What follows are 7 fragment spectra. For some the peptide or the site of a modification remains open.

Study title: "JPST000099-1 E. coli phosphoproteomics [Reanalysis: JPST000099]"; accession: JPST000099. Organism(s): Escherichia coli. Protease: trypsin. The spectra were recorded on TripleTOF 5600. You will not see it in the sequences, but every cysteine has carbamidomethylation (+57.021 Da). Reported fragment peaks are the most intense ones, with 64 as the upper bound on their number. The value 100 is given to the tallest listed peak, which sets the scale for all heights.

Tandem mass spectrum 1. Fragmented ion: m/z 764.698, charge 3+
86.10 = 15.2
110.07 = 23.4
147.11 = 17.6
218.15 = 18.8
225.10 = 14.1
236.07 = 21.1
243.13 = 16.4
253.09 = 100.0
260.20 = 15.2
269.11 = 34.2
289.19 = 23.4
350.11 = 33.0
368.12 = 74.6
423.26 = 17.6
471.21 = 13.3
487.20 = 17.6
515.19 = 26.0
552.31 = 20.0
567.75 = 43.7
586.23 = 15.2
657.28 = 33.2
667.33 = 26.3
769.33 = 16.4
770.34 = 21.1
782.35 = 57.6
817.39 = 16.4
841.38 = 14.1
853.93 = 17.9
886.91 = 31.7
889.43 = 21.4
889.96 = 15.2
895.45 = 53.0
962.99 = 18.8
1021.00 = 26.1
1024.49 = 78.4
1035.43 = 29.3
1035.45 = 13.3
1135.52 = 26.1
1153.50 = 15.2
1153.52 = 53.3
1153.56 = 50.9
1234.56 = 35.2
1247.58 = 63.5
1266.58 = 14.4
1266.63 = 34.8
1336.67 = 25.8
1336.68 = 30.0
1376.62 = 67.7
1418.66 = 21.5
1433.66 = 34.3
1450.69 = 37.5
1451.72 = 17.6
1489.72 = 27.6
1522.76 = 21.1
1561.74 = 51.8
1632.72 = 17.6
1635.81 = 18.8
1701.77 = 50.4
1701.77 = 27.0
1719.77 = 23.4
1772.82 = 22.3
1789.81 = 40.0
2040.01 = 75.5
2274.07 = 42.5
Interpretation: DHDFAAIADFDMVRNAVDAAK
Certainty: firm, 99%
Calculated monoisotopic mass: 2291.0641 Da
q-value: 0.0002
From protein: Purine nucleoside phosphorylase DeoD-type (deoD, P0ABP9)
Fragment ions:
* 86.10 = immonium L/I
* 110.07 = immonium H
* 147.11 = y1
* 218.15 = y2
* 225.10 = a2
* 253.09 = b2
* 289.19 = y3
* 350.11 = b3-H2O
* 368.12 = b3
* 487.20 = a4
* 515.19 = b4
* 586.23 = b5
* 657.28 = b6
* 770.34 = b7
* 841.38 = b8
* 853.93 = y16²⁺
* 889.43 = y17²⁺
* 962.99 = y18²⁺
* 1336.67 = y12
* 1433.66 = y13-H2O
* 1451.72 = y13
* 1522.76 = y14
* 1635.81 = y15
* 1789.81 = b16
* 2040.01 = y19

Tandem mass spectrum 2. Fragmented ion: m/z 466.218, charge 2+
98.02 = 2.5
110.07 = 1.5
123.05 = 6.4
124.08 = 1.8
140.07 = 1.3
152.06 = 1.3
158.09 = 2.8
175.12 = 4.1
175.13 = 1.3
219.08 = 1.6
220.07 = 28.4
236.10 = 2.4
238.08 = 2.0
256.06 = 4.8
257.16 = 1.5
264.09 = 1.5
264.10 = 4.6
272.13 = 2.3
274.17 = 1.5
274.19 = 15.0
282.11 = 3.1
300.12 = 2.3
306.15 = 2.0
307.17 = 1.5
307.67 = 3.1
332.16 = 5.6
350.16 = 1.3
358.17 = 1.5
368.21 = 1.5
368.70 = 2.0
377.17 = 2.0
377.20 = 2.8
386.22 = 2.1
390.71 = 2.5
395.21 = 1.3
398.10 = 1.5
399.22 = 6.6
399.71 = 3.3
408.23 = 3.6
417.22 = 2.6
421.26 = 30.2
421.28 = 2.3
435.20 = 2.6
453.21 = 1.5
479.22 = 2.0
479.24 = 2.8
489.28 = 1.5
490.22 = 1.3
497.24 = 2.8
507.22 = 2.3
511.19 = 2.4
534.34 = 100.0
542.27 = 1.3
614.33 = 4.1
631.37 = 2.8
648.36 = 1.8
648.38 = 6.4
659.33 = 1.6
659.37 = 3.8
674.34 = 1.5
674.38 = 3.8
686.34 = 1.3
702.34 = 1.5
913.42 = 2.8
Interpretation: S[Phospho]TELFVR
Certainty: tentative, 45%
Other contenders: ST[Phospho]ELFVR [speculative, 30%]
Localization is not certain.
Fragment ions (first sequence):
* 257.16 = y2-NH3
* 274.19 = y2
* 300.12 = b3-H3PO4
* 398.10 = b3
* 421.26 = y3
* 511.19 = b4
* 534.34 = y4

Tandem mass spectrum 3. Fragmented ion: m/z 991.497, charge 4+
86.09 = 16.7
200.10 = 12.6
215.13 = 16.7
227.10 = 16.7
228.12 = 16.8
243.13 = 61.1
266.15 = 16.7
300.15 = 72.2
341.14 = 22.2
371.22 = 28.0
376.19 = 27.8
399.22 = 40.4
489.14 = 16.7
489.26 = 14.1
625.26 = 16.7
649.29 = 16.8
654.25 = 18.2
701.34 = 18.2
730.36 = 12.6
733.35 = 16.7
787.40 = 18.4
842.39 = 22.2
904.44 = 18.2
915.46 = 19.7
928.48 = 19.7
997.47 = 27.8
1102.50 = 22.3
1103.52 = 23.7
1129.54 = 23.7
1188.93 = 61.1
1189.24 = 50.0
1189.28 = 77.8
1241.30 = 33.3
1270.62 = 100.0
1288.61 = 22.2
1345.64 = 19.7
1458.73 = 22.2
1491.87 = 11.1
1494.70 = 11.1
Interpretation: IEGVPESNISRDLFEGLLVSDLDGHPAPGVAESWDNK
Certainty: tentative, 60%
Fragment ions:
* 243.13 = b2
* 266.15 = PAP internal
* 300.15 = b3
* 376.19 = y3
* 399.22 = b4
* 649.29 = y5
* 997.47 = y19²⁺
* 1102.50 = y10
* 1188.93 = y33³⁺
* 1270.62 = y12

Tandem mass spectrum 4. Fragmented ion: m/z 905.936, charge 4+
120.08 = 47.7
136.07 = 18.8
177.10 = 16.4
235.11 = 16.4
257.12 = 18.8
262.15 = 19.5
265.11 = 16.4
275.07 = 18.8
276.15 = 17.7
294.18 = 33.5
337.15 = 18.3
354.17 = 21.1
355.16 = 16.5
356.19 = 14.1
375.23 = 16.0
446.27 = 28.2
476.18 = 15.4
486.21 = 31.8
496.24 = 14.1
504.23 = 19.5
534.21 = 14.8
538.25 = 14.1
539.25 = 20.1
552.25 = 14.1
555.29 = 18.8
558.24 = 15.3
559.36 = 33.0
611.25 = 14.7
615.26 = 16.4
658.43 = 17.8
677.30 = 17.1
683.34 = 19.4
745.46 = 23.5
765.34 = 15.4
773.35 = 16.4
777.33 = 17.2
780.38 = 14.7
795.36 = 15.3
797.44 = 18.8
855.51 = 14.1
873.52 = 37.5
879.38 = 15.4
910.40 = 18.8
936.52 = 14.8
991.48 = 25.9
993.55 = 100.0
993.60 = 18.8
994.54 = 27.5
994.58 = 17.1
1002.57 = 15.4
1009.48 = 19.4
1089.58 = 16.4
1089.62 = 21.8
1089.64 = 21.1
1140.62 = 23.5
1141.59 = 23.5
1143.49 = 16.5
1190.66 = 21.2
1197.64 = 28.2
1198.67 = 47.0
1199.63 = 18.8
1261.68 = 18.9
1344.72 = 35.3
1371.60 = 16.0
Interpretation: AANVAQEINAEYGESMAYGFGADATSEQSVLALSR
Certainty: good, 90%
Calculated monoisotopic mass: 3619.6737 Da
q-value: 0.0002
From protein: Sorbitol-6-phosphate 2-dehydrogenase (srlD, P05707)
Fragment ions:
* 257.12 = b3
* 262.15 = y2
* 356.19 = b4
* 375.23 = y3
* 446.27 = y4
* 555.29 = b6
* 559.36 = y5
* 658.43 = y6
* 745.46 = y7
* 780.38 = b8-NH3
* 855.51 = y8-H2O
* 873.52 = y8
* 1002.57 = y9
* 1089.58 = y10
* 1190.66 = y11
* 1261.68 = y12

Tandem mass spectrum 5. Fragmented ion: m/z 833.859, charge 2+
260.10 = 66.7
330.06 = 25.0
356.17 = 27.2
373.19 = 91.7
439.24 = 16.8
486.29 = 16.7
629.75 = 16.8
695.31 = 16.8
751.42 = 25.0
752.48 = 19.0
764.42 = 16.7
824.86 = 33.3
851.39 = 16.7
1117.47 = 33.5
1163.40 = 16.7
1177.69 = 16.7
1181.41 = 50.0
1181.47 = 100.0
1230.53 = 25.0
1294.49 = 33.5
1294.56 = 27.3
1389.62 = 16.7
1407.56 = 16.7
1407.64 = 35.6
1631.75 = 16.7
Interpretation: MQLIGGTWY[Phospho]GGEM[Oxidation]K
Certainty: speculative, 35%
Other contenders: MQLIGGT[Phospho]WYGGEM[Oxidation]K [speculative, 25%]
Localization is not certain.
Fragment ions (first sequence):
* 260.10 = b2
* 356.17 = b3-NH3
* 373.19 = b3
* 695.31 = y12-H2O²⁺
* 824.86 = p-H2O²⁺
* 1181.41 = y10
* 1294.49 = y11

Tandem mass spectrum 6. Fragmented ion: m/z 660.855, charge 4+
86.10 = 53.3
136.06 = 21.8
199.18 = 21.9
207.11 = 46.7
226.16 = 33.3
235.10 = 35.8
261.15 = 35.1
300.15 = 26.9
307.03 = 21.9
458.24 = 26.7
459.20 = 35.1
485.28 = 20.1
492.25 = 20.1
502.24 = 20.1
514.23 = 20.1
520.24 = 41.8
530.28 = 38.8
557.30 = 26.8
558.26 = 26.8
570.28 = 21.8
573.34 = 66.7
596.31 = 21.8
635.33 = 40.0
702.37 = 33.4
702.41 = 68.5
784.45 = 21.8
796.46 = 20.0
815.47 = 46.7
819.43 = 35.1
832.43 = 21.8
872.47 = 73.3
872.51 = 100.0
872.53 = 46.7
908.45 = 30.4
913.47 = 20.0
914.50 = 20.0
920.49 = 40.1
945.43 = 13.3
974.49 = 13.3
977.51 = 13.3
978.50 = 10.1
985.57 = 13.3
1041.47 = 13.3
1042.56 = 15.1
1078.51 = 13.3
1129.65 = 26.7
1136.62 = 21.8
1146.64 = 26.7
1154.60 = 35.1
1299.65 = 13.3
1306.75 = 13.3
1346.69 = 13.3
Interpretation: SFGDIPLVHGMPFISGIGIEALQNK
Certainty: good, 90%
Calculated monoisotopic mass: 2639.3781 Da
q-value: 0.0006
From protein: PTS system galactitol-specific EIIB component (gatB, P37188)
Fragment ions:
* 86.10 = immonium L/I
* 207.11 = a2
* 235.10 = b2
* 492.25 = a5
* 520.24 = b5
* 573.34 = y5
* 635.33 = PLVHGM internal
* 702.37 = y6
* 815.47 = y7
* 872.47 = y8
* 913.47 = b18²⁺
* 985.57 = y9

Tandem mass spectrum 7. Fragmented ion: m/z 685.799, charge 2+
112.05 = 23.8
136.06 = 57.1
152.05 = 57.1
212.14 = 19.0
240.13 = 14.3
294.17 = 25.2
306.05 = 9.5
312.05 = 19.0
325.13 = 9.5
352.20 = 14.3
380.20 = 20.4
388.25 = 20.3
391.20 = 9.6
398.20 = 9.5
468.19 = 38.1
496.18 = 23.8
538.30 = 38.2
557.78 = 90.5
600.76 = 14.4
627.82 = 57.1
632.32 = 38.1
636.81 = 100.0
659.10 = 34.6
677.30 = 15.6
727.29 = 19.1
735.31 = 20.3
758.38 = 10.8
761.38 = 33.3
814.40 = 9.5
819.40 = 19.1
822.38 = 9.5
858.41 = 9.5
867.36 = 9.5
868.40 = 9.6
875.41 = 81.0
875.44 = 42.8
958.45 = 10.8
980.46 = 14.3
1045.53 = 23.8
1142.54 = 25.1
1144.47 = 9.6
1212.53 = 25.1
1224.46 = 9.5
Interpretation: ASS[Phospho]GLNEDEIQK
Certainty: good, 90%
Other contenders: AS[Phospho]SGLNEDEIQK [speculative, 5%]
Localization is not certain.
Calculated monoisotopic mass: 1369.5763 Da
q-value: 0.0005
From protein: Chaperone protein DnaK (dnaK, P0A6Z0)
Fragment ions (first sequence):
* 388.25 = y3
* 398.20 = b5-H3PO4
* 496.18 = b5
* 557.78 = y10-H3PO4²⁺
* 632.32 = y5
* 636.81 = p-H3PO4²⁺
* 761.38 = y6
* 875.41 = y7
* 1045.53 = y9
* 1212.53 = y10
* 1224.46 = b11